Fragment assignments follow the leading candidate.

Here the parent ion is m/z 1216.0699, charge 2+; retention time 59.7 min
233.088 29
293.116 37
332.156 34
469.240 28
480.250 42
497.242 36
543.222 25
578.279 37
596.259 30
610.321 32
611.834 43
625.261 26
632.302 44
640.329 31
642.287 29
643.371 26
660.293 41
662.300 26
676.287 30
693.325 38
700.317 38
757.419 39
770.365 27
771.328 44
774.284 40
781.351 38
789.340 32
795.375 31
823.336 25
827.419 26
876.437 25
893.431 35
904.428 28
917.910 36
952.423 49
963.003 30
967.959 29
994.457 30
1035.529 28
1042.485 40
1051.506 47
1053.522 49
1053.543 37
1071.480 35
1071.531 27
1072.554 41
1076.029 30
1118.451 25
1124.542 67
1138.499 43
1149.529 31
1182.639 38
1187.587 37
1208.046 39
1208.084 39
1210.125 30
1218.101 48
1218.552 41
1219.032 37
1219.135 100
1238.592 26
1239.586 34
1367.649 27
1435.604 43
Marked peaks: {"y7": 827.419, "y9 +PE": 1053.522, "y10 +A": 1124.542, "y11 +N": 1238.592, "y16(2+)": 967.959, "b4": 497.242, "b5 +Y": 660.293, "b7 +YE": 952.423, "b2-H2O": 233.088, "b3-H2O": 332.156, "b5-H2O": 642.287, "y11 isotope": 1239.586}
Likeliest peptide: YSVFYYEIQNAPEQAC[Carbamidomethyl]HLAK, fairly confident
Calculated monoisotopic mass: 2430.1314 Da | Matched intensity: 19% | Backbone bonds with an ion: 7 of 19 | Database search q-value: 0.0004 | Protein: 14-3-3 protein gamma (YWHAG, P61981) | Location: 179-198 | Protein's organism: Homo sapiens | Neutral mass: 2430.125 Da | Cleavage: one end was not made by the enzyme | Order taken from the database: Y1-F4, Y6-E7, I8-Q9, P12-E13, Q14-K20

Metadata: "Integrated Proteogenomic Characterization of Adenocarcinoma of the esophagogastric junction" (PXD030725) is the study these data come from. This one is from Homo sapiens. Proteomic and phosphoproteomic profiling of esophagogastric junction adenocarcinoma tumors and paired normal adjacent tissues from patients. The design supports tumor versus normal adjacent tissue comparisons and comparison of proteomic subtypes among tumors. The sample: material: esophagogastric junction tissue. Protein cleavage by trypsin. MS/MS acquired on autoflex.